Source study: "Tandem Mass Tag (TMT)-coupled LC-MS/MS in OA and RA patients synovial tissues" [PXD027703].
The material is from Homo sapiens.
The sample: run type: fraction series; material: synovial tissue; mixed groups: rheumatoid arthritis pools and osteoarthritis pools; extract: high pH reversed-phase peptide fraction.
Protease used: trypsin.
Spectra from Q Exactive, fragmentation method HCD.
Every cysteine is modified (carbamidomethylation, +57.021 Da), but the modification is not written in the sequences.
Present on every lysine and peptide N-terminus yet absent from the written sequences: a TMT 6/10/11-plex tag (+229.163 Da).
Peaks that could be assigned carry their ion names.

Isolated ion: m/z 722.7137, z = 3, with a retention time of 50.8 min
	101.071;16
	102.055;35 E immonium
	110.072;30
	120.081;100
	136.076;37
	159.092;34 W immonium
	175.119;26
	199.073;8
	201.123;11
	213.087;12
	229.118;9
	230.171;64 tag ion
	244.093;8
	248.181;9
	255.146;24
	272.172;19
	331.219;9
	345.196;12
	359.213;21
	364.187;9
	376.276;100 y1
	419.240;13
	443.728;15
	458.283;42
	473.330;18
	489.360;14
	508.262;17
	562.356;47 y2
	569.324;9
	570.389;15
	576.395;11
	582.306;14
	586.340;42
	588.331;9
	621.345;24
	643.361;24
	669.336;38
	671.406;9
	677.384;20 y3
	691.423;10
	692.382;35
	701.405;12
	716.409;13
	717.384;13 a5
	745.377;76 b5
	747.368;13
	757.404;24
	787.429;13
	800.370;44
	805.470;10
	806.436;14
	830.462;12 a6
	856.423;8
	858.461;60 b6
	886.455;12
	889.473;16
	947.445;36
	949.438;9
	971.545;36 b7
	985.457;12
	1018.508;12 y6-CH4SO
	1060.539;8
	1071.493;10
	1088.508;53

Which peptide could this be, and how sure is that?
MGPTELLIEM[+15.9949]EDWK, probability 99%

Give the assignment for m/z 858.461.
That peak, m/z 858.461, is b6: the first 6 residues (MGPTEL), charge 1+.